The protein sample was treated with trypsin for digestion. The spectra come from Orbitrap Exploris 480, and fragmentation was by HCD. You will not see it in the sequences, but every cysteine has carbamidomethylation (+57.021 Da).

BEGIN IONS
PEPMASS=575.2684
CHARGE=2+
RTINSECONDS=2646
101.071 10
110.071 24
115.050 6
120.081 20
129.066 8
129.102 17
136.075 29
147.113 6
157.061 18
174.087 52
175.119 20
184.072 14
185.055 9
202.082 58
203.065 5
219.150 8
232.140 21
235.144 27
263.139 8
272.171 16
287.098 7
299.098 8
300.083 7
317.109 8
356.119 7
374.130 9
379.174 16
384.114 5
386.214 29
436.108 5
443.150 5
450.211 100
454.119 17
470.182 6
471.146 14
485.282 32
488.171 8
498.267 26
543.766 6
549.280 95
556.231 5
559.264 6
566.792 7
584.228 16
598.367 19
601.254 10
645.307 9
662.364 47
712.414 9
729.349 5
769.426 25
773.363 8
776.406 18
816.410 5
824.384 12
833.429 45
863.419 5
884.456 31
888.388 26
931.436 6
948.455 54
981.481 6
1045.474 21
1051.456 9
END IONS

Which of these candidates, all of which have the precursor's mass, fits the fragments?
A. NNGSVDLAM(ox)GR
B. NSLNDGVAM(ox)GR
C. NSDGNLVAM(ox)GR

C

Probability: 99%
Annotated peaks: 174.087 -> a2, 175.119 -> y1, 184.072 -> b2-H2O, 185.055 -> b2-NH3, 202.082 -> b2, 203.065 -> int SD, 232.140 -> y2, 287.098 -> int DGN, 299.098 -> b3-H2O, 300.083 -> b3-NH3, 317.109 -> b3, 356.119 -> b4-H2O, 374.130 -> b4, 379.174 -> y3, 386.214 -> y4-CH4SO, 450.211 -> y4, 471.146 -> b5-NH3, 485.282 -> y5-CH4SO, 488.171 -> b5, 549.280 -> y5, 584.228 -> b6-NH3, 598.367 -> y6-CH4SO, 601.254 -> b6, 662.364 -> y6, 712.414 -> y7-CH4SO, 769.426 -> y8-CH4SO, 776.406 -> y7, 833.429 -> y8, 884.456 -> y9-CH4SO, 931.436 -> y9-NH3, 948.455 -> y9